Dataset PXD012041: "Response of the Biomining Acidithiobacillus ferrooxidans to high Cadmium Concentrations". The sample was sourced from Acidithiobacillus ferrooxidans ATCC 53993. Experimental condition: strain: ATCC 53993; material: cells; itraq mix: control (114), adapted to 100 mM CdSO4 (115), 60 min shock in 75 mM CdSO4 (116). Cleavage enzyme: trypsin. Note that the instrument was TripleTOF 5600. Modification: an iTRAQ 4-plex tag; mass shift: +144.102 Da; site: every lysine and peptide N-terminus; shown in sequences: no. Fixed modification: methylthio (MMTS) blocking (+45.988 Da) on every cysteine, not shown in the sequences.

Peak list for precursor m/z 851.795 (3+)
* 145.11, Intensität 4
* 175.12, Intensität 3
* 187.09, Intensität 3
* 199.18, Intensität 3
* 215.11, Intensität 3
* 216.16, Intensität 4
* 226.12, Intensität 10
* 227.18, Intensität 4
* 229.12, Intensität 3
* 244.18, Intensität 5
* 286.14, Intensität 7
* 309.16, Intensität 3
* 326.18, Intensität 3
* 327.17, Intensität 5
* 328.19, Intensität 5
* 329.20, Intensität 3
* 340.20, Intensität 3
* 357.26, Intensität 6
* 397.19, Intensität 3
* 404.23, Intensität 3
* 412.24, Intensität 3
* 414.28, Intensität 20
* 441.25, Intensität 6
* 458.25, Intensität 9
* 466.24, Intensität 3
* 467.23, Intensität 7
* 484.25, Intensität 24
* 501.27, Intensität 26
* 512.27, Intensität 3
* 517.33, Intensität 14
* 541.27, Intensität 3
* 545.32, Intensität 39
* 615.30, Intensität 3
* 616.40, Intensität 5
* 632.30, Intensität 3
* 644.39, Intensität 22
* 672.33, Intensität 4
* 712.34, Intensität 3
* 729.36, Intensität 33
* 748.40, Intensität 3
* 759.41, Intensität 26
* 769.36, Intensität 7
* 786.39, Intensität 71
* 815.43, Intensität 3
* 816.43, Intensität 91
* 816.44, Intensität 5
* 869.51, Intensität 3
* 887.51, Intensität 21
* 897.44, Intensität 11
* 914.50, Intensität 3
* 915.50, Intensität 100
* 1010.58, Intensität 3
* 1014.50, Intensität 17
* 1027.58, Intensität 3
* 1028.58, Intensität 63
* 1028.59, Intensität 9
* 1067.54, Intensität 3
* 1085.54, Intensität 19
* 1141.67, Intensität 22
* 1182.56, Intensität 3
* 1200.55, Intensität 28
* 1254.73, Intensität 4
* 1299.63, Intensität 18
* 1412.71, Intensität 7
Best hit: VLGMVDGVLLLVDAVEGPMPQTR (firm)
Modified residues: only the fixed ones
Monoisotopic mass: 2552.3828 Da
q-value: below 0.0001
Neutral mass: 2552.363 Da
Residues whose order the peaks leave open: V15-E16, P20-T22
What each peak is:
175.12: y1
501.27: y4
632.30: y5
729.36: y6
786.39: y7
1014.50: y9
1085.54: y10
1200.55: y11
1299.63: y12
1412.71: y13
244.18: b1
357.26: b2
414.28: b3
545.32: b4
644.39: b5
759.41: b6
816.44: b7
915.50: b8
1028.59: b9
1141.67: b10
1254.73: b11
484.25: y4-NH3
712.34: y6-NH3
769.36: y7-NH3
1067.54: y10-H2O
1182.56: y11-H2O
1010.58: b9-H2O
517.33: a4
616.40: a5
887.51: a8
229.12: int VE
286.14: int VDA